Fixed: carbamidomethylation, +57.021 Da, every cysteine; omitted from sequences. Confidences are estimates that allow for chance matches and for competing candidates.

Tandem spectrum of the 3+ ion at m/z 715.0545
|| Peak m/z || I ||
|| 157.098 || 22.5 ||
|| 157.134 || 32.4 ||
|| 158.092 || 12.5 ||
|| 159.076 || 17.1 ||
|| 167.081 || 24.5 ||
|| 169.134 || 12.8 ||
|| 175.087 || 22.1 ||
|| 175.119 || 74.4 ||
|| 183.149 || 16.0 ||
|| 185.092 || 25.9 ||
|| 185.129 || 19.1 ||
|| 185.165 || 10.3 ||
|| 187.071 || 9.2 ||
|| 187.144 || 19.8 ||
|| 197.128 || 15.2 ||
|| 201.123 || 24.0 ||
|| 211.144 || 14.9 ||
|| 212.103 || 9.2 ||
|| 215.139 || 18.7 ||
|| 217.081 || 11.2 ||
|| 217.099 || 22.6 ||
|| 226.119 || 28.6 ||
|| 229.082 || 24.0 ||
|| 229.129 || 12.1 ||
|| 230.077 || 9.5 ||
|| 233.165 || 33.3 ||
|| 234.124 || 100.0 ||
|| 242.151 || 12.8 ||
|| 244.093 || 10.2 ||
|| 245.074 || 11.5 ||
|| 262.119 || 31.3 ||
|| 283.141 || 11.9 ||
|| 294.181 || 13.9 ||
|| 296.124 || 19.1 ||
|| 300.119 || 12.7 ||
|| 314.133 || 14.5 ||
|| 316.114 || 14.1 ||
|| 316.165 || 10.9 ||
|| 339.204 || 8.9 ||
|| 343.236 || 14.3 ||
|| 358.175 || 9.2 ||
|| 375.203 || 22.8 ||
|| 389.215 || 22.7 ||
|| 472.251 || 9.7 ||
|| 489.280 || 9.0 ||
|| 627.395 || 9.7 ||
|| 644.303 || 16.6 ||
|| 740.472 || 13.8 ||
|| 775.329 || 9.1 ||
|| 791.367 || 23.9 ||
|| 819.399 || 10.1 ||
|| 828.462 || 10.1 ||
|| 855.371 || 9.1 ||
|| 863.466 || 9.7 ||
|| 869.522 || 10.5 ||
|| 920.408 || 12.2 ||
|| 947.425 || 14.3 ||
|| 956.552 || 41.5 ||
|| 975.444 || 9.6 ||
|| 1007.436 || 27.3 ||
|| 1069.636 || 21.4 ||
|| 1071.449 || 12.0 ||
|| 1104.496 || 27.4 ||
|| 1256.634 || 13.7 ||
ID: NFLAGDKDNVISQ[Deamidated]IQRPVK (98%)
Elemental formula: C94H155N27O30 | Calculated monoisotopic mass: 2142.1433 Da | Error: -0.8 ppm | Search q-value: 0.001
Assignments:
| m/z | ion |
|---|---|
| 234.124 | a2 |
| 242.151 | int(LAG) |
| 244.093 | int(AGD) |
| 262.119 | b2 |
| 343.236 | y3 |
| 358.175 | b3-NH3 |
| 375.203 | b3 |
| 627.395 | y5 |
| 740.472 | y6 |
| 869.522 | y7 |
| 956.552 | y8 |
| 1069.636 | y9 |
| 1256.634 | b12-H2O |

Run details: Protein cleavage by trypsin. MS/MS fragmentation: HCD.